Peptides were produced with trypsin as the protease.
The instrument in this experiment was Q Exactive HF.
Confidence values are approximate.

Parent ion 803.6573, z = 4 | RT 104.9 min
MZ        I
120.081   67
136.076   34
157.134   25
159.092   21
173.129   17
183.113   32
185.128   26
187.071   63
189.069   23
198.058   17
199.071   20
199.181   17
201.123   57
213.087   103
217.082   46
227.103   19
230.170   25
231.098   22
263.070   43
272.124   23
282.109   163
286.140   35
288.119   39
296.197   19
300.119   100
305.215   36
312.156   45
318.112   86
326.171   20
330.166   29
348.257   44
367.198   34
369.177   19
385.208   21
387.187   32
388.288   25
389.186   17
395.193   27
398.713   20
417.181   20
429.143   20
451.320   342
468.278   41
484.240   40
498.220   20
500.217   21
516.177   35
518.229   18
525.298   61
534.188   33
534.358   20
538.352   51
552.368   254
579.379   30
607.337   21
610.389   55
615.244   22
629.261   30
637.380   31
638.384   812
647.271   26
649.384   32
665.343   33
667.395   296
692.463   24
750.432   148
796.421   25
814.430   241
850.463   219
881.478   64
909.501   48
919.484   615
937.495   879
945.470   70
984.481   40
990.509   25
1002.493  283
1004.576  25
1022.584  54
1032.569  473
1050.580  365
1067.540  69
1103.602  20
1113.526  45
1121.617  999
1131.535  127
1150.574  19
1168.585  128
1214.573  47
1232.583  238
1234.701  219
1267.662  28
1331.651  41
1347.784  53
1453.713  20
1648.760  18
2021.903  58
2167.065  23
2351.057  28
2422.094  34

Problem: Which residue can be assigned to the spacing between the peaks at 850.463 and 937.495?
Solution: The residue matching the gap of 87.032 is serine (S), residue mass 87.032.

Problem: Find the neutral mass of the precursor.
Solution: A neutral mass of 3210.600 Da follows from (m/z − 1.00728) × 4.

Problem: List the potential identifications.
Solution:
1) (tmtpro)-YGLPDSLAILSEMGEVTEGMM(ox)DTK(tmtpro) (prob. 99%)

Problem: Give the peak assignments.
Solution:
- y1, 451.320
- y2, 552.368
- y3, 667.395
- y4, 814.430
- y5, 945.470
- y6, 1002.493
- y7, 1131.535
- y8, 1232.583
- y9, 1331.651
- y12, 1648.760
- b1, 468.278
- b2, 525.298
- b3, 638.384
- b5, 850.463
- b6, 937.495
- b7, 1050.580
- b8, 1121.617
- b9, 1234.701
- b10, 1347.784
- y2-H2O, 534.358
- y3-H2O, 649.384
- y4-CH4SO, 750.432
- y4-H2O, 796.421
- y4-H2O++, 398.713
- y5-CH4SO, 881.478
- y6-H2O, 984.481
- y7-CH4SO, 1067.540
- y7-H2O, 1113.526
- y8-CH4SO, 1168.585
- y8-H2O, 1214.573
- y11-CH4SO, 1453.713
- b6-H2O, 919.484
- b7-H2O, 1032.569
- b8-H2O, 1103.602
- a3, 610.389
- a6, 909.501
- a7, 1022.584
- internal-LA-CO, 157.134
- internal-SL-CO, 173.129
- internal-SL-H2O, 183.113
- internal-LA, 185.128
- internal-GE, 187.071
- internal-MG, 189.069
- internal-SE-H2O, 199.071
- internal-SL, 201.123
- internal-PD, 213.087
- internal-SE, 217.082
- internal-TE, 231.098
- internal-M(ox)D, 263.070
- internal-PDS-H2O, 282.109
- internal-GEV, 286.140
- internal-TEG, 288.119
- internal-PDS, 300.119
- internal-LSE-H2O, 312.156
- internal-EMG, 318.112
- internal-LPD, 326.171
- internal-LSE, 330.166
- internal-DSLA, 387.187
- internal-MGEV, 417.181
- internal-PDSLA, 484.240
- imm. Y, 136.076
- cleaved tag, 305.215

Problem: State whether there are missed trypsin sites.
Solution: Missed sites: 0.

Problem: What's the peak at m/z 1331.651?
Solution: The signal at m/z 1331.651 is annotated y9: the last 9 residues (VTEGMMDTK), charge 1+.